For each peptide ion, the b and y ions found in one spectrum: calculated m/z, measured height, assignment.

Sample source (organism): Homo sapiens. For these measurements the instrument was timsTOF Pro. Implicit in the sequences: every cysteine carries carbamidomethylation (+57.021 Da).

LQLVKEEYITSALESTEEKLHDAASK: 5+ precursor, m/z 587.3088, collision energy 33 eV
242.150 63 b2
305.182 7 y3
376.219 34 y4
454.302 31 b4
491.246 35 y5
502.277 48 b8++
614.812 55 y11++
628.305 52 y6
658.328 58 y12++
711.440 18 b6
722.849 51 y13++
779.391 67 y14++
814.910 49 y15++
840.483 100 b7
858.426 41 y16++
869.484 26 y8
998.527 49 y9
1003.546 33 b8
1116.630 32 b9

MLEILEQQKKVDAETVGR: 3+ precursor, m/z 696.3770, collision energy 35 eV
331.209 57 y3
374.174 21 b3
551.814 46 y10++
632.336 30 y6
679.873 100 y12++
744.394 76 y13++
747.363 37 y7
800.936 99 y14++
846.432 71 y8
857.478 60 y15++
922.000 85 y16++
974.527 36 y9
978.542 60 y17++
1102.621 53 y10

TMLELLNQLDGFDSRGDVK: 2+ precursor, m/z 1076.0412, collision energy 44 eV
233.095 75 b2
346.180 54 b3
588.306 86 b5
661.363 74 y6
776.390 62 y7
980.480 62 y9
1095.506 100 y10
1171.603 60 b10
1208.591 71 y11
1450.692 46 y13